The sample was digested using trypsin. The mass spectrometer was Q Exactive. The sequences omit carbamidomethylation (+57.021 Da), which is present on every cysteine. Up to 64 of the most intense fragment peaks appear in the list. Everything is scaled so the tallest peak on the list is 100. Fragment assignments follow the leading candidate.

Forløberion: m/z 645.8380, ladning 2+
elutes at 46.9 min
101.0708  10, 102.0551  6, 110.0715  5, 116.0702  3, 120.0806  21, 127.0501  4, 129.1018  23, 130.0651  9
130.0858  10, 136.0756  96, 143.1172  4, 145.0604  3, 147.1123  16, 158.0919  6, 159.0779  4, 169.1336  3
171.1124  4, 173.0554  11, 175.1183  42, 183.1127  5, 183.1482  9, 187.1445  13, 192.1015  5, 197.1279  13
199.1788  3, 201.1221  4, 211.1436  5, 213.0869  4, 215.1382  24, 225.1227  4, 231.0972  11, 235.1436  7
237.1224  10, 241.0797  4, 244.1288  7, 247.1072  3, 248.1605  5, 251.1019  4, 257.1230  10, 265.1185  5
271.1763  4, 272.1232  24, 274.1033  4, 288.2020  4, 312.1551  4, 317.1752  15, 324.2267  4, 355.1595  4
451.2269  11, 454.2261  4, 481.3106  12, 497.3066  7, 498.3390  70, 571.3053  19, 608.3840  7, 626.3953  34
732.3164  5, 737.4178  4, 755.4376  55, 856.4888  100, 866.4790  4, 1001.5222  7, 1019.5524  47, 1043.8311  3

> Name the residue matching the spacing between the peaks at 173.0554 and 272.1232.
Here the gap is 99.0678, a match for valine (V) with its residue mass of 99.0684.

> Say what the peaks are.
* 175.1183 = y1 +R
* 288.2020 = y2 +I
* 498.3390 = y4 +PL
* 626.3953 = y5 +Q
* 755.4376 = y6 +E
* 856.4888 = y7 +T
* 1019.5524 = y8 +Y
* 173.0554 = b2 +GD
* 272.1232 = b3 +V
* 158.0919 = y1-NH3
* 271.1763 = y2-NH3
* 481.3106 = y4-NH3
* 145.0604 = a2
* 244.1288 = a3
* 183.1482 = internal PL-CO
* 211.1436 = internal PL
* 213.0869 = internal TE-H2O
* 231.0972 = internal TE
* 237.1224 = internal YT-CO
* 247.1072 = internal YT-H2O
* 265.1185 = internal YT
* 324.2267 = internal PLI
* 355.1595 = internal EQP
* 101.0708 = immonium Q
* 102.0551 = immonium E
* 136.0756 = immonium Y

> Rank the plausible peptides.
GDVYTEQPLIR (99%)

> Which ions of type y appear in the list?
y1, y2, y4, y5, y6, y7 and y8.

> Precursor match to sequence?
From the calculated m/z, 645.8381, an error of -0.1 ppm follows.

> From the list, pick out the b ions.
b2 and b3.